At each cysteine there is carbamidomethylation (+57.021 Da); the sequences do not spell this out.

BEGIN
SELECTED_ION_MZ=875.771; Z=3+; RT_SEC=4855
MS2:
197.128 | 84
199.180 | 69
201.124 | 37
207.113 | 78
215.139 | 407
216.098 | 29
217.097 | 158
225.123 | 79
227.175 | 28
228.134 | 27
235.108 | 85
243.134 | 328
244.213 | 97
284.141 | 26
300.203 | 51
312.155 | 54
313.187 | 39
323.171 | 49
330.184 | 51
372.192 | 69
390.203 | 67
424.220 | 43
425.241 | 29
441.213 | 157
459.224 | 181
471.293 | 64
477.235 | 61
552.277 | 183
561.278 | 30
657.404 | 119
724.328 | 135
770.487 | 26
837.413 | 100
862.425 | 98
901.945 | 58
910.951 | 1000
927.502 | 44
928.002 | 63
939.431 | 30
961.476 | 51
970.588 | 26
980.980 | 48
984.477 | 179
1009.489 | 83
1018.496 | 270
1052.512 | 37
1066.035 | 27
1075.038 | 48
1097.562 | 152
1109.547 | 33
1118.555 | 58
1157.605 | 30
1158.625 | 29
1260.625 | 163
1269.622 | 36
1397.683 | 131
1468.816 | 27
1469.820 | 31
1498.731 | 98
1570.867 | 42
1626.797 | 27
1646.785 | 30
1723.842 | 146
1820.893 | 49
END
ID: ELFSIGGTPPQTHYIFLGDYVDR
Conf.: very high, 99%
Mods: none; Formula: C122H177N29O36; Explained intensity: 78%; From protein: Serine/threonine-protein phosphatase (EHI_031240, C4M4K6); Protein positions: 64-86; Protein's organism: Entamoeba histolytica; Order not fixed by the main ion series: E1-L2, G18-D19, Y20-R23
Assignments: y15(2+) 910.951 | a2 215.139 | b2 243.134 | y18(2+) 1018.496 | y4 552.277 | b4-H2O 459.224 | y8 984.477 | y10 1260.625 | FS-H2O internal 217.097 | y9 1097.562 | y14 1723.842 | y6 724.328 | y11 1397.683 | y7 837.413 | y14(2+) 862.425 | y12 1498.731 | FS internal 235.108 | y18-H2O(2+) 1009.489 | b2-H2O 225.123 | FS-CO internal 207.113 | b3-H2O 372.192 | b3 390.203 | b4 477.235 | y20(2+) 1118.555 | y15-H2O(2+) 901.945 | y16(2+) 961.476 | y15 1820.893 | PPQ internal 323.171 | y17-H2O(2+) 980.980 | y19(2+) 1075.038 | YIF internal 424.220 | SI internal 201.124 | HYIF internal 561.278 | GGT internal 216.098 | IGG internal 228.134 | y19-H2O(2+) 1066.035 | y13 1626.797

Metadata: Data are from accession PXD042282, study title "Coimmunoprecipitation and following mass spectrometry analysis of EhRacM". Taxon: Entamoeba histolytica HM-1:IMSS. Sample details: strain: HM-1:IMSS; material: trophozoites; genotype: empty vector (pEhEx-HA mock); treatment: DSP crosslinking; medium: BIS medium; extract: anti-HA co-immunoprecipitation eluate. Proteins were proteolysed with trypsin. Instrument: Orbitrap Fusion Lumos.